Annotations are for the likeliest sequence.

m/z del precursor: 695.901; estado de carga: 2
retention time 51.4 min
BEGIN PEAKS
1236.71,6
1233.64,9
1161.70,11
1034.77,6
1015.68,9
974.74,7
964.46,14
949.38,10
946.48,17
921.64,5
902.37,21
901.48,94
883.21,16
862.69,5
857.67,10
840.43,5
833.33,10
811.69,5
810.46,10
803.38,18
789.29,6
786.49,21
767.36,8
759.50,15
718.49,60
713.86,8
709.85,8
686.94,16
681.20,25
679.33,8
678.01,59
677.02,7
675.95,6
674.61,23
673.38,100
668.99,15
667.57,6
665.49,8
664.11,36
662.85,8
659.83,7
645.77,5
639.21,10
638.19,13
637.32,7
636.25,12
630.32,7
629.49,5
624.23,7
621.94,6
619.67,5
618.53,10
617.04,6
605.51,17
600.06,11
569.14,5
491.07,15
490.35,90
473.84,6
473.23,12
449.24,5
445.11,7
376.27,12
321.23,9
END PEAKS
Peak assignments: 376.27 = y1; 473.84 = y6(2+); 490.35 = y2; 605.51 = y3; 673.38 = b4; 686.94 = precursor-H2O(2+); 718.49 = y4; 786.49 = b5; 833.33 = y5; 901.48 = b6; 902.37 = b6 M+1; 946.48 = y6; 1015.68 = b7
Sequence: [+229.1629]-SQLDIN[+0.9840]NK[+229.1629] (very high, 99%)
Calculated mass: 1389.7869 Da; Intensity explained: 46%; Backbone bonds with an ion: 6 of 7; Source protein: Dynamin-1-like protein (DNM1L, O00429); Precursor neutral mass: 1389.787 Da; Residues the ladder does not order: S1-Q2

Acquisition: The sample is from Homo sapiens. Experimental condition: fraction: 18. The proteins had been digested by trypsin. Acquired on Orbitrap Fusion Lumos with CID. Low-resolution MS/MS; allow 0.5 m/z on fragment masses.